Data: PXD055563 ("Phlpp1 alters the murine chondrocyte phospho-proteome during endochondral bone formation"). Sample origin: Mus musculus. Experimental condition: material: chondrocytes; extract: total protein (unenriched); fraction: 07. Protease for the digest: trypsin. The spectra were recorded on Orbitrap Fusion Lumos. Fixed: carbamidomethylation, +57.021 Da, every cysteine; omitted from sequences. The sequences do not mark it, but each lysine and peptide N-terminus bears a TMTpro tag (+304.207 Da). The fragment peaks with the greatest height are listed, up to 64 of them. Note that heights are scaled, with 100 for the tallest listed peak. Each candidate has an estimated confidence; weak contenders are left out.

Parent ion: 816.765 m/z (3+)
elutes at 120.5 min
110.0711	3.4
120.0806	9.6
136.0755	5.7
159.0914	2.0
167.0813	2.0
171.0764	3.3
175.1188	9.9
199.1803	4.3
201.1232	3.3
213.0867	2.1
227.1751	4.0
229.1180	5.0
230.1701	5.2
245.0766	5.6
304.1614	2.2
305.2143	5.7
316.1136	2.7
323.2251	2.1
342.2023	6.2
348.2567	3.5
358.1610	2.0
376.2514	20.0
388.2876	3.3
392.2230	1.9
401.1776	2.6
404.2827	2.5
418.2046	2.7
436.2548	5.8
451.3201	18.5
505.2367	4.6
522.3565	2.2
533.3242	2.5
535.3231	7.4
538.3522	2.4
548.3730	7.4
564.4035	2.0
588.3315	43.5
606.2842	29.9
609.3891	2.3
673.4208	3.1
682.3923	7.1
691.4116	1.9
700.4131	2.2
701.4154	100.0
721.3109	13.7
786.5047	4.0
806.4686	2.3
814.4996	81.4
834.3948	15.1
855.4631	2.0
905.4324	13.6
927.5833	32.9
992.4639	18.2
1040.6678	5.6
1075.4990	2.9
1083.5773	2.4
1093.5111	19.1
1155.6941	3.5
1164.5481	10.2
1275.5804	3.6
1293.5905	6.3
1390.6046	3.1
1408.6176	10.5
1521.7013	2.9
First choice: APDIILLDEATSALDTSNER (confidence 99%)
PTMs: only the fixed ones
Elemental formula: C98[13C]7H175N25[15N]2O39
Theoretical neutral mass: 2447.2716 Da
Matched intensity: 82%
Bonds covered: 18 of 19
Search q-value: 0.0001
Protein: ATP-binding cassette sub-family B member 6 (Abcb6, Q9DC29)
Organism: Mus musculus
Measured neutral mass: 2447.273 Da
Residues the ladder does not order: P2-D3
Fragment assignments:
110.0711	3.4 <n/a>
120.0806	9.6 <n/a>
136.0755	5.7 <n/a>
159.0914	2.0 <n/a>
167.0813	2.0 <n/a>
171.0764	3.3 <n/a>
175.1188	9.9 <y1>
199.1803	4.3 <int. II-CO>
201.1232	3.3 <int. DI-CO>
213.0867	2.1 <int. PD>
227.1751	4.0 <int. II>
229.1180	5.0 <int. DI>
230.1701	5.2 <n/a>
245.0766	5.6 <int. DE>
304.1614	2.2 <y2>
305.2143	5.7 <whole tag>
316.1136	2.7 <int. DEA>
323.2251	2.1 <n/a>
342.2023	6.2 <int. DII>
348.2567	3.5 <a1>
358.1610	2.0 <int. LDE>
376.2514	20.0 <b1>
388.2876	3.3 <n/a>
392.2230	1.9 <n/a>
401.1776	2.6 <y3-NH3>
404.2827	2.5 <n/a>
418.2046	2.7 <y3>
436.2548	5.8 <n/a>
451.3201	18.5 <n/a>
505.2367	4.6 <y4>
522.3565	2.2 <n/a>
533.3242	2.5 <n/a>
535.3231	7.4 <n/a>
538.3522	2.4 <n/a>
548.3730	7.4 <n/a>
564.4035	2.0 <n/a>
588.3315	43.5 <b3>
606.2842	29.9 <y5>
609.3891	2.3 <n/a>
673.4208	3.1 <a4>
682.3923	7.1 <n/a>
691.4116	1.9 <n/a>
700.4131	2.2 <n/a>
701.4154	100.0 <b4>
721.3109	13.7 <y6>
786.5047	4.0 <a5>
806.4686	2.3 <n/a>
814.4996	81.4 <b5>
834.3948	15.1 <y7>
855.4631	2.0 <n/a>
905.4324	13.6 <y8>
927.5833	32.9 <b6>
992.4639	18.2 <y9>
1040.6678	5.6 <b7>
1075.4990	2.9 <y10-H2O>
1083.5773	2.4 <n/a>
1093.5111	19.1 <y10>
1155.6941	3.5 <b8>
1164.5481	10.2 <y11>
1275.5804	3.6 <y12-H2O>
1293.5905	6.3 <y12>
1390.6046	3.1 <y13-H2O>
1408.6176	10.5 <y13>
1521.7013	2.9 <y14>